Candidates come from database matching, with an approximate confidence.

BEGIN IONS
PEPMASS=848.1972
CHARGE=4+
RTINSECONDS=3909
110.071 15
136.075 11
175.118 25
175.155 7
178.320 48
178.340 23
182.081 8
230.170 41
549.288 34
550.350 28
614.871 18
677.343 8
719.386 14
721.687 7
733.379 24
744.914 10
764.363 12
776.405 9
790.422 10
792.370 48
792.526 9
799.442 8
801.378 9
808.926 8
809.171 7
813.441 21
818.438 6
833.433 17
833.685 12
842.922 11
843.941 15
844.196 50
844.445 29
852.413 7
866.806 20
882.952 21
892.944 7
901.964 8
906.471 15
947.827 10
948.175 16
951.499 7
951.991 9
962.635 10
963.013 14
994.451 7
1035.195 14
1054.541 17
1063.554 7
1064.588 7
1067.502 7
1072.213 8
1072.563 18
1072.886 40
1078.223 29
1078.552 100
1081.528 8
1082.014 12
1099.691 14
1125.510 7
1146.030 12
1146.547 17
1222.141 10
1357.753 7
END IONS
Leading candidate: (+229.16)-GFDQDMANK(+229.16)IGEHMEEHGIK(+229.16)FIR 0.99
Precursor mass error: -0.9 ppm | Matched intensity: 52% | Protein match: Thioredoxin reductase 1, cytoplasmic (TXNRD1, Q16881) | Species: Homo sapiens | Measured neutral mass: 3388.760 Da
Ions assigned: 110.071 [H immonium] | 175.118 [y(1)] | 230.170 [cleaved tag] | 549.288 [b(3)] | 550.350 [y(7)++] | 614.871 [y(8)++] | 677.343 [b(4)] | 733.379 [b(9)++] | 744.914 [y(10)++] | 764.363 [b(16)+++] | 792.370 [b(5)] | 792.526 [y(4)] | 799.442 [y(16)+++] | 813.441 [y(11)++] | 818.438 [b(11)++] | 843.941 [prec-NH3++++] | 844.196 [prec-NH3++++ 13C] | 844.445 [prec-NH3++++ 13C2] | 866.806 [y(18)+++] | 882.952 [b(12)++] | 906.471 [y(13)++] | 947.827 [y(20)+++] | 962.635 [y(6)] | 963.013 [y(14)++] | 994.451 [b(7)] | 1035.195 [y(22)+++] | 1072.563 [b(22)+++] | 1081.528 [b(15)++] | 1099.691 [y(7)] | 1146.030 [b(16)++]

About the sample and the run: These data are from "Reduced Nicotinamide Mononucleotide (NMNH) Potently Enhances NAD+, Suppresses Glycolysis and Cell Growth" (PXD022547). Source organism: Homo sapiens. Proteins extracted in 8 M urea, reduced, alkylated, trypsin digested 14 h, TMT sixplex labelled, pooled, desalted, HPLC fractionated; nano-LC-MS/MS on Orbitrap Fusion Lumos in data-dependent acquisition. Recorded for this sample: material: cultured cells. Proteins were subjected to digestion with trypsin. The spectra come from Orbitrap Fusion Lumos, and fragmentation was by HCD.